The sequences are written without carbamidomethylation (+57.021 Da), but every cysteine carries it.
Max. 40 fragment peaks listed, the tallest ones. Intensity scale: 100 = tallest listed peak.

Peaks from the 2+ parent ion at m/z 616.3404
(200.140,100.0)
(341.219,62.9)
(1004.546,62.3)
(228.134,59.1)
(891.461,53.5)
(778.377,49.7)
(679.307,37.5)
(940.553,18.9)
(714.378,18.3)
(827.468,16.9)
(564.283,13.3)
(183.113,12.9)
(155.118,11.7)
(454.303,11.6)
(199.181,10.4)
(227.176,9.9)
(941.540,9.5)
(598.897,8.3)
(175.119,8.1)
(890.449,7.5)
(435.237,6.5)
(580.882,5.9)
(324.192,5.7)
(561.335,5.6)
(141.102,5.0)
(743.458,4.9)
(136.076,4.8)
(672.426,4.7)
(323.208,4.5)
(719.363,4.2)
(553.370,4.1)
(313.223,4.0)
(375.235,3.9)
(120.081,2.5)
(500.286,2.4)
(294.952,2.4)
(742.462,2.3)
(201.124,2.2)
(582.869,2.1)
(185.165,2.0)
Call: NILLVDEIM[Oxidation]R (confidence 99%)
Mods: oxidation on M9 | Formula: C53H94N14O17S | Monoisotopic mass: 1230.6642 Da | Precursor mass error: +1.7 ppm | Share of listed intensity explained: 85% | Bonds covered: 7 of 9 | Residues whose order the peaks leave open: N1-I2, I8-M9
Assigned peaks:
175.119,y1
435.237,y3
564.283,y4
679.307,y5
778.377,y6
891.461,y7
1004.546,y8
228.134,b2
341.219,b3
454.303,b4
553.370,b5
500.286,y4-CH4SO
714.378,y6-CH4SO
827.468,y7-CH4SO
940.553,y8-CH4SO
323.208,b3-H2O
324.192,b3-NH3
200.140,a2
313.223,a3
199.181,internal IL-CO
227.176,internal IL

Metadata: The sample originates from Homo sapiens. Precursor fragmentation: HCD.